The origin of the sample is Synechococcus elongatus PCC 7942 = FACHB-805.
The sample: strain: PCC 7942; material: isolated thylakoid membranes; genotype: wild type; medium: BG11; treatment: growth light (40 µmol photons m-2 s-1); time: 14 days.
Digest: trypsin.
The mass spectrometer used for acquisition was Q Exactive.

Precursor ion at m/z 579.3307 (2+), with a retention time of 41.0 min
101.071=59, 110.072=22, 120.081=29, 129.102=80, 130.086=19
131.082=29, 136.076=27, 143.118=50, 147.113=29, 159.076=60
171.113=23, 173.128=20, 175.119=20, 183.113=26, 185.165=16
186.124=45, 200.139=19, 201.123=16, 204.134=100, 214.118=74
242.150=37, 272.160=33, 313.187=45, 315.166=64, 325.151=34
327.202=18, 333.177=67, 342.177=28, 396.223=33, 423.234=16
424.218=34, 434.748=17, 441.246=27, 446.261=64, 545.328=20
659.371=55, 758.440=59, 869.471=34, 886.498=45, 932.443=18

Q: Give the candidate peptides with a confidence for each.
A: TGIQVNVIEGK
Posterior probability: 99%

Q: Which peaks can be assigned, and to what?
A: immonium Q 101.071, y1-18 129.102, y1-17 130.086, a2 131.082, int GI-28 143.118, y1 147.113, b2 159.076, int GI 171.113, y2-18 186.124, y2 204.134, int VN 214.118, int IQ 242.150, b3 272.160, int VNV 313.187, y3-18 315.166, int NVI 327.202, y3 333.177, int QVN 342.177, y8-18^2 434.748, int QVNV 441.246, y4 446.261, y5 545.328, y6 659.371, y7 758.440, y8-17 869.471, y8 886.498

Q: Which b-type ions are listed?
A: b2 and b3.

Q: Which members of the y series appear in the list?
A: y1, y2, y3, y4, y5, y6, y7 and y8.

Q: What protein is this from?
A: Iron transport system substrate-binding protein (Synpcc7942_1409, Q31ND0), residues 53 to 63.

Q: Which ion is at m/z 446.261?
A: Peak at m/z 446.261, assigned y4: the last 4 residues (IEGK), charge 1+.